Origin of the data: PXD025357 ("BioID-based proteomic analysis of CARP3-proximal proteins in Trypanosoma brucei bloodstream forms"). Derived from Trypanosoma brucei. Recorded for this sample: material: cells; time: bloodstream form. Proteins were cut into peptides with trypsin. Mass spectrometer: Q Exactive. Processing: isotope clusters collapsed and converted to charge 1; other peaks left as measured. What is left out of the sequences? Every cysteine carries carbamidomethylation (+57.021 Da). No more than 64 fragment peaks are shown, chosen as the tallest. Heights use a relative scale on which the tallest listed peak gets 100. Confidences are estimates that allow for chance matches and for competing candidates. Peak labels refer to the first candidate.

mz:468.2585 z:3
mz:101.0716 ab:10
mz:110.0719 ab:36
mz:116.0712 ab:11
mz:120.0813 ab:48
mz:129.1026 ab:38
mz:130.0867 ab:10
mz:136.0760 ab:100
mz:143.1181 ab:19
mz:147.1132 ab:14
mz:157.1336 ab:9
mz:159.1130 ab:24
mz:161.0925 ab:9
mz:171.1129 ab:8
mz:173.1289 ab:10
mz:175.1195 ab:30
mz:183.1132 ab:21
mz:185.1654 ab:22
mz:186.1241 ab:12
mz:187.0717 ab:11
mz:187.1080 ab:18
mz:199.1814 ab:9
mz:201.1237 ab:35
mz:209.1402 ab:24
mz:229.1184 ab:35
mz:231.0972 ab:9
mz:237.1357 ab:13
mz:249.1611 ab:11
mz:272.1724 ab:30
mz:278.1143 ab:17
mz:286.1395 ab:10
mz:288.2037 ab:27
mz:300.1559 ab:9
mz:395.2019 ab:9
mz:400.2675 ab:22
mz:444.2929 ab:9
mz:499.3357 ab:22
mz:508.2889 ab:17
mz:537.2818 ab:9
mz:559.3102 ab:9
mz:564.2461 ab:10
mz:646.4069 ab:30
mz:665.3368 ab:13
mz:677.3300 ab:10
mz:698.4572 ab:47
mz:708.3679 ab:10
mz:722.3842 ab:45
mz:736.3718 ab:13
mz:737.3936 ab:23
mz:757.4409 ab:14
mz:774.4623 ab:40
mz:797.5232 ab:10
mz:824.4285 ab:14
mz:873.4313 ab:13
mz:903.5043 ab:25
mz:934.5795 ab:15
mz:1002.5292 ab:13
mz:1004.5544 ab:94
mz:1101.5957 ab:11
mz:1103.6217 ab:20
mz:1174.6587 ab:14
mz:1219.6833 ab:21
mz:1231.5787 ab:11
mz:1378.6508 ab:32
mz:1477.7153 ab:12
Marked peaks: y1+ 175.1195, y2+ 272.1724, y3+ 400.2675, y4+ 499.3357, y5+ 646.4069, y6+ 774.4623, y7+ 903.5043, y8+ 1004.5544, y9+ 1103.6217, y10+ 1174.6587, b2+ 229.1184, b3+ 300.1559, y6-NH3+ 757.4409, a2+ 201.1237, int. DAV 286.1395, immonium Q 101.0716, immonium F 120.0813
Peptide call: LDAVTEQFVKPR
How sure: 0.90
Mods: none
Error: -5.7 ppm
Bonds covered: 10 of 11
From protein: Cation-transporting ATPase, putative (Tb08.12O16.210, Q57YG5)
Neutral mass: 1401.754 Da